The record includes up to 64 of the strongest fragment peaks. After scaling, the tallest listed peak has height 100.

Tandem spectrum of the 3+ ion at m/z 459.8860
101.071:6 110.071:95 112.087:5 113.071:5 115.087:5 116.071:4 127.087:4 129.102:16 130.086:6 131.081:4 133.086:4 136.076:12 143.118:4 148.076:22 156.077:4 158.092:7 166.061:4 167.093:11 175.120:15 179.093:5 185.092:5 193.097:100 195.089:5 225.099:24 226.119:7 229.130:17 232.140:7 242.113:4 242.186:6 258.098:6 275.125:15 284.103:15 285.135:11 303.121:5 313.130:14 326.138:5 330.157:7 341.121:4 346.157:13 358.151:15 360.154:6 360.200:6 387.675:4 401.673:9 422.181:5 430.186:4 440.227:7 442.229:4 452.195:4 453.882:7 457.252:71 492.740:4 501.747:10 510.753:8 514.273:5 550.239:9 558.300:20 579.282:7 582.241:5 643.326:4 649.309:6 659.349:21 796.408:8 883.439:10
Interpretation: GYHHSHTTPQGR, 99%
Theoretical neutral mass: 1376.6334 Da
Mass error: +2.0 ppm
Backbone bonds with an ion: 10 of 11
Protein: Filaggrin (FLG, P20930)
Residues: 1516-1527
Protein's organism: Homo sapiens
Precursor neutral mass: 1376.636 Da
Residues the ladder does not order: G1-Y2
Matched peaks:
a2 193.097
immonium H 110.071
y4 457.252
int(HS) 225.099
y6 659.349
y5 558.300
y4(2+) 229.130
y1 175.120
int(HH) 275.125
b3 358.151
immonium Y 136.076
y9-H2O(2+) 501.747
y8 883.439
b7-H2O(2+) 401.673
y7 796.408
y9(2+) 510.753
int(PQ) 226.119
a3 330.157
y4-NH3 440.227
y10(2+) 579.282
y2 232.140
y1-NH3 158.092
prec-H2O(3+) 453.882
y3 360.200
b6(2+) 360.154
immonium Q 101.071
immonium R-NH3 112.087
b5 582.241
b8-H2O(2+) 452.195

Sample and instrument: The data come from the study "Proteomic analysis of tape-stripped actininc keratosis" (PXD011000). The sample was obtained from Homo sapiens. The sample: material: skin stratum corneum (tape strip); clinical group: normal skin. Proteins were digested with trypsin. The instrument was Q Exactive, and the fragmentation method was HCD.